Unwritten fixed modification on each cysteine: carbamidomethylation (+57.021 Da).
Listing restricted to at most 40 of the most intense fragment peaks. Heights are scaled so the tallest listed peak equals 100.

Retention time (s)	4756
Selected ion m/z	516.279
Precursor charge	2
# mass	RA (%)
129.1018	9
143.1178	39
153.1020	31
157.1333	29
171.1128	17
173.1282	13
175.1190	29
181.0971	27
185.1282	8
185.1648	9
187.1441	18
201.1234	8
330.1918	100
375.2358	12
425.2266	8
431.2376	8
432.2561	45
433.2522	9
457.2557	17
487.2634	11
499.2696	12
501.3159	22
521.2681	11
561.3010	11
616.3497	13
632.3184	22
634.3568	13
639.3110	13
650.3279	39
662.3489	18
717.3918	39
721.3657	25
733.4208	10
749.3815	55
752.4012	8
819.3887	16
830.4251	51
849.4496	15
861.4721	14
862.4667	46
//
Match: NSITDVGGIR
Confidence: very likely, 90%
Runners-up: none
PTMs: none; Intensity explained: 12%; Protein: Uncharacterized aminopeptidase Rv1333 (Rv1333, P9WM23); Protein's organism: Mycobacterium tuberculosis; Observed mass: 1030.543 Da
Fragment matches:
175.1190 y1
501.3159 y5
616.3497 y6
717.3918 y7

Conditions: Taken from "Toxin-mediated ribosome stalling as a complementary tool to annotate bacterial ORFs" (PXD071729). Source organism: Mycobacterium tuberculosis H37Rv. Proteins were subjected to digestion with trypsin. Note that the instrument was Orbitrap Eclipse.